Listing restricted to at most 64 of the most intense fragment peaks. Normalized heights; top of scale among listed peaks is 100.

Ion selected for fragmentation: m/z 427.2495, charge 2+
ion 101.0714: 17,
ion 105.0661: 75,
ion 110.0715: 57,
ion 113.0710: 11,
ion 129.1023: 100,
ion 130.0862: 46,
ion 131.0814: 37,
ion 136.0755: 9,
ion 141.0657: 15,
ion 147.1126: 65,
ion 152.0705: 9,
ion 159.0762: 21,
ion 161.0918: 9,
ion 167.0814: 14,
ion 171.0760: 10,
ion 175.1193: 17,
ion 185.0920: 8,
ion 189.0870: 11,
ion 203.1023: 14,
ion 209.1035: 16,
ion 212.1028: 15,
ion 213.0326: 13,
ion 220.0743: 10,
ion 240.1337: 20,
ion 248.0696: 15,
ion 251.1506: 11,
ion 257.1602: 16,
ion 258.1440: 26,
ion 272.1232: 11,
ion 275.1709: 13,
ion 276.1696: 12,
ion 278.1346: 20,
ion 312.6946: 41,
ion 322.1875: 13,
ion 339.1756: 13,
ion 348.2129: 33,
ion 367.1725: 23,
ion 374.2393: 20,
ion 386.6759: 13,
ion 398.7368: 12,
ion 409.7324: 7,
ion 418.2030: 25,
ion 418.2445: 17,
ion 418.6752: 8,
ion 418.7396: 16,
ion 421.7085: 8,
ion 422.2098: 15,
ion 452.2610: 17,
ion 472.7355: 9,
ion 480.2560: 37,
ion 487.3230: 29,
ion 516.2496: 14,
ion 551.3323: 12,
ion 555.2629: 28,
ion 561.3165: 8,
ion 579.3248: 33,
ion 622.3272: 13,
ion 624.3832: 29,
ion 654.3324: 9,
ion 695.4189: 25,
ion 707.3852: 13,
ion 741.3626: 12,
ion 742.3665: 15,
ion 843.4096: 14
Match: GTAHLVQK [very strong]
Modifications: none
Chemical formula: C37H64N12O11
Calculated monoisotopic mass: 852.4818 Da
Error: +3.2 ppm
Intensity explained: 63%
Backbone bonds with an ion: 7 of 7
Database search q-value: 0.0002
From protein: Uncharacterized protein (AXG93_632s1170, A0A176WHR2)
Protein positions: 63-70
Precursor neutral mass: 852.484 Da
Order taken from the database: none
Fragment annotation: 101.0714 -> immonium Q; 110.0715 -> immonium H; 129.1023 -> y1-H2O; 130.0862 -> y1-NH3; 131.0814 -> a2; 141.0657 -> b2-H2O; 147.1126 -> y1; 159.0762 -> b2; 209.1035 -> int AH; 212.1028 -> b3-H2O; 251.1506 -> int HL; 257.1602 -> y2-H2O; 258.1440 -> y2-NH3; 275.1709 -> y2; 312.6946 -> y5++; 322.1875 -> int AHL; 339.1756 -> a4; 348.2129 -> y6++; 367.1725 -> b4; 374.2393 -> y3; 398.7368 -> y7++; 418.2445 -> parent-H2O++; 452.2610 -> a5; 480.2560 -> b5; 487.3230 -> y4; 551.3323 -> a6; 561.3165 -> b6-H2O; 579.3248 -> b6; 624.3832 -> y5; 695.4189 -> y6; 707.3852 -> b7
Likely co-fragmented peptide: SC(+57.02)STTSVHGGER, charge 3, m/z 426.52; its peaks: 175.1193 -> y1; 248.0696 -> b2; 418.2030 -> y4; 555.2629 -> y5; 654.3324 -> y6; 741.3626 -> y7

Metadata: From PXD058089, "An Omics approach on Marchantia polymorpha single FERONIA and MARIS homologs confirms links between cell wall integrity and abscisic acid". The biological source of the sample is Marchantia polymorpha. Sample conditions: run type: fraction series; material: thallus with rhizoids; pooled conditions: Tak-1, Tak-2, Mpfer-1, Mpmri-1; extract: strong cation exchange fractionation; fraction: SCX fraction 8. Enzyme used for proteolysis: trypsin. The peptide ions were fragmented by HCD; the mass spectrometer was Q Exactive Plus.